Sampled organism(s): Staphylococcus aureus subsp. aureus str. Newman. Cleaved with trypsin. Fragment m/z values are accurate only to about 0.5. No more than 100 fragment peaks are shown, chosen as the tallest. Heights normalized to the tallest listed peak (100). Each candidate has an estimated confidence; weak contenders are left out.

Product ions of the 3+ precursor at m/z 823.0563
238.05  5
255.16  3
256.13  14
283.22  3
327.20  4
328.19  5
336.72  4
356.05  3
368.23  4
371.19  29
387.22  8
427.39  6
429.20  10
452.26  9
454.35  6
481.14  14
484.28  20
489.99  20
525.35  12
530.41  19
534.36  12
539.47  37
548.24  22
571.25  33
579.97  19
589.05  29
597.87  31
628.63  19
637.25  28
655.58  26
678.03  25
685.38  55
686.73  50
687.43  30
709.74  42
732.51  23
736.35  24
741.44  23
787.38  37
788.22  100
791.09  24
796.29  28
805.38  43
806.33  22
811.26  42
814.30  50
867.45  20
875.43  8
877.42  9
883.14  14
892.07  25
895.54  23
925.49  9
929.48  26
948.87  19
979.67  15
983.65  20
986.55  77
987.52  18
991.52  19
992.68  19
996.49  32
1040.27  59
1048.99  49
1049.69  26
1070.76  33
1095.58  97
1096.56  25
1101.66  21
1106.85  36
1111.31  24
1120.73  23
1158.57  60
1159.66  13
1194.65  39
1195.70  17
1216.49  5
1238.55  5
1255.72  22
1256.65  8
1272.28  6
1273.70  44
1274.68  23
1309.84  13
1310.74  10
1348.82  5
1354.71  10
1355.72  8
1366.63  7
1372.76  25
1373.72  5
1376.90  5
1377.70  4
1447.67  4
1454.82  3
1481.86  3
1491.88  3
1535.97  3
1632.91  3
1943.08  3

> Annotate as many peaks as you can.
256.13 y2 +AR(+10.01); 371.19 y3 +D; 484.28 y4 +I; 571.25 y5 +S; 685.38 y6 +N; 814.30 y7 +E; 929.48 y8 +D; 986.55 y9 +G; 1158.57 y11 +GD; 579.97 y11(2+); 1273.70 y12 +D; 637.25 y12(2+); 686.73 y13(2+) +V; 736.35 y14(2+) +V; 1070.76 y20(2+); 328.19 b3 +VEV; 429.20 b4 +T; 283.22 b5(2+) +K(+8.01); 895.54 b8 +DNT; 996.49 b9 +T; 1095.58 b10 +V; 1194.65 b11 +V; 597.87 b11(2+); 655.58 b12(2+) +D; 1366.63 b13 +G; 1481.86 b14 +D; 741.44 b14(2+); 892.07 b17(2+) +GDE; 948.87 b18(2+) +N; 1048.99 b20(2+) +SI; 1106.85 b21(2+) +D; 796.29 y7-H2O; 678.03 y13-H2O(2+); 877.42 b8-H2O; 589.05 b11-H2O(2+); 1348.82 b13-H2O; 732.51 b14-H2O(2+); 883.14 b17-H2O(2+); 983.65 b19-H2O(2+); 867.45 a8; 548.24 b10(2+) or b5-NH3; 987.52 y9+i; 1096.56 b10+i; 1159.66 y11+i; 1195.70 b11+i; 1274.68 y12+i

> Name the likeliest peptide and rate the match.
- VEVTK(+8.01)DNTTVVDGDGDENSIDAR(+10.01) 99%